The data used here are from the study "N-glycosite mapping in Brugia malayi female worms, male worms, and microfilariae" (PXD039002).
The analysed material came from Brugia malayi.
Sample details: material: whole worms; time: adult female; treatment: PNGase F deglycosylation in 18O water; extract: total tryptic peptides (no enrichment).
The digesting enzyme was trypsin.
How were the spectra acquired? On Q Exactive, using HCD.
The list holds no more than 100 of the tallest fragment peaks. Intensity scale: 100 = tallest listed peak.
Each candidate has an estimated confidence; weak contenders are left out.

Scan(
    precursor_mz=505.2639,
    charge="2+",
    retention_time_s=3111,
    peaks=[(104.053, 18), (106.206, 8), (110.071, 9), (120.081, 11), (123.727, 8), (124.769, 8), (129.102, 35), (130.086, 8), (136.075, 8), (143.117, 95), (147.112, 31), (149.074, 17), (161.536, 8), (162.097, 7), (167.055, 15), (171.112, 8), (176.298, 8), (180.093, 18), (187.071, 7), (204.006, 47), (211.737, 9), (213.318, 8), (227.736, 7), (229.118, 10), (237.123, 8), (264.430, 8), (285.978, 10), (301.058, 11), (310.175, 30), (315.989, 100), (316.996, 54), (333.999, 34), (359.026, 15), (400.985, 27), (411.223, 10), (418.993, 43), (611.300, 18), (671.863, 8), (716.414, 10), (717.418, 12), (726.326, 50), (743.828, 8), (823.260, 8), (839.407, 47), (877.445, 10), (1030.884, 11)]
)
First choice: GLIDAETYK
ID confidence: confident, 99%
Modified residues: none
Precursor mass error: +0.5 ppm
Source protein: Calponin-homology (CH) domain-containing protein (Bm7639, A0A4E9FH07)
Taxon: Brugia malayi
Neutral mass: 1008.513 Da
Residues whose order the peaks leave open: G1-L2, A5-E6
Fragment matches: 147.112 y1 | 310.175 y2 | 411.223 y3 | 611.300 y5 | 726.326 y6 | 839.407 y7 | 171.112 b2 | 129.102 y1-H2O | 130.086 y1-NH3 | 143.117 a2 | 136.075 imm(Y)